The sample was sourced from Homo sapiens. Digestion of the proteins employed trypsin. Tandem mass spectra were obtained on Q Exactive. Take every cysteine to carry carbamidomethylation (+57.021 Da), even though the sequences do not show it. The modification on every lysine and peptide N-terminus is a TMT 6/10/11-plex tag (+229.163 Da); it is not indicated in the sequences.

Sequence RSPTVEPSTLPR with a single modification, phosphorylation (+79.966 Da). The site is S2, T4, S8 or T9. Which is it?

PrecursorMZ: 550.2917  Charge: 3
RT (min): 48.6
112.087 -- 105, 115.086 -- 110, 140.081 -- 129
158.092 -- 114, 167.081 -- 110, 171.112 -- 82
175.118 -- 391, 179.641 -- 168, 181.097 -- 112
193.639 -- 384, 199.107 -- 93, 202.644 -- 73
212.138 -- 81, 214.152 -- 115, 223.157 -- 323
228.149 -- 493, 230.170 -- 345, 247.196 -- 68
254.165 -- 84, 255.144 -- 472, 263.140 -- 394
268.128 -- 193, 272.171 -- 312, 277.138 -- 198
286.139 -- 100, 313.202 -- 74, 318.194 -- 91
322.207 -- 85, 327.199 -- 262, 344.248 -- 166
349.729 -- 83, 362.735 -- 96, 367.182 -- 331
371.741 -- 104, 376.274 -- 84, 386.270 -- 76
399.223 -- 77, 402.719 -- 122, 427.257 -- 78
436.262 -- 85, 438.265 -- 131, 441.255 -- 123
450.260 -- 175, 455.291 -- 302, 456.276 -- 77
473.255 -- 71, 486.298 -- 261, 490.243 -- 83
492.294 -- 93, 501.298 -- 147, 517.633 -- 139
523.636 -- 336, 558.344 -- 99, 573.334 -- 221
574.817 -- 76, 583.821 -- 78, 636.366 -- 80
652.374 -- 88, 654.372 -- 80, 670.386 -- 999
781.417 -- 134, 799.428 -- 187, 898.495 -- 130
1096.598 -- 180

Ion(s) b(2)^2 at 277.138 and y(10) at 1096.598: match for S2, no match for T4. It is S2, and not S8, that fits b(2)^2 at 277.138, y(5) at 573.334 and y(6) at 670.386. y(4) at 486.298, y(5) at 573.334 and y(6) at 670.386: consistent with S2, not with T9. The site is S2, that is, RS[+79.9663]PTVEPSTLPR.

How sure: very strong, 99%
Assigned peaks:
m/z 112.087: immonium R-NH3
m/z 158.092: y(1)-NH3
m/z 171.112: internal-PT-CO
m/z 175.118: y(1)
m/z 181.097: internal-PT-H2O
m/z 193.639: b(1)^2
m/z 199.107: internal-PT
m/z 228.149: b(2)-H3PO4^2
m/z 230.170: intact tag
m/z 255.144: y(2)-NH3
m/z 268.128: internal-PST-H2O
m/z 272.171: y(2)
m/z 277.138: b(2)^2
m/z 286.139: internal-PST
m/z 327.199: b(4)-H3PO4^2
m/z 367.182: b(4)-H2O^2
m/z 386.270: b(1)
m/z 399.223: internal-PSTL
m/z 441.255: b(6)-H3PO4^2
m/z 455.291: b(2)-H3PO4
m/z 486.298: y(4)
m/z 490.243: b(6)^2
m/z 517.633: prec-H3PO4^3
m/z 573.334: y(5)
m/z 583.821: b(9)-H3PO4^2
m/z 652.374: y(6)-H2O
m/z 670.386: y(6)
m/z 781.417: y(7)-H2O
m/z 799.428: y(7)
m/z 898.495: y(8)
m/z 1096.598: y(10)